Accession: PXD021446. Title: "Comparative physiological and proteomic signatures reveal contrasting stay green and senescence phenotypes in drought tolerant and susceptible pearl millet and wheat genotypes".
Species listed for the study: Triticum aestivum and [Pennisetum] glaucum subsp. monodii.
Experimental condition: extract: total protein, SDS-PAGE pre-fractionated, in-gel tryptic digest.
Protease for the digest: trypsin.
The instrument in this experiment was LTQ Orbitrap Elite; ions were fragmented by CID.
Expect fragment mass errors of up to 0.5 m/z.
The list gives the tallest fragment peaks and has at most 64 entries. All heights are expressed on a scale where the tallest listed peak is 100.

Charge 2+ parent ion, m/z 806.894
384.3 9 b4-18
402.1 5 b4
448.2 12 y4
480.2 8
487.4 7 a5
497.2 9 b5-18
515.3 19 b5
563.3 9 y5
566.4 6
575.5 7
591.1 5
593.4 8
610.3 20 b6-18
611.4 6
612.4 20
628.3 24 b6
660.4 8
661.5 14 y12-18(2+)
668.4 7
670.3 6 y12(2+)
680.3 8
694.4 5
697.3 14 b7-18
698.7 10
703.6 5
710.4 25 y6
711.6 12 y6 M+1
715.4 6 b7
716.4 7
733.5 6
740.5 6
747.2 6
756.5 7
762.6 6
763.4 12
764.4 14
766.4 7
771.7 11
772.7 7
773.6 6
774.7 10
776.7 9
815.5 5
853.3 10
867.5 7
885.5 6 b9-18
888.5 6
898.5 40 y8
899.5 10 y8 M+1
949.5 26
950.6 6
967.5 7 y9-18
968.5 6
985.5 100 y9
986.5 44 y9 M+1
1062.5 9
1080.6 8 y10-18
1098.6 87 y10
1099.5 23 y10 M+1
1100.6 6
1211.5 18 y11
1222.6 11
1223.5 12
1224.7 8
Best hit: DGTQILSTSFDTTAR
Confidence: 99%
Alternative assignments: none close
PTMs: none; Chemical formula: C67H109N19O27; Theoretical neutral mass: 1611.7740 Da; Cleavages seen: 8 of 14; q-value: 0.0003; Observed mass: 1611.773 Da; Residues whose order the peaks leave open: D1-T3, T8-S9, T12-R15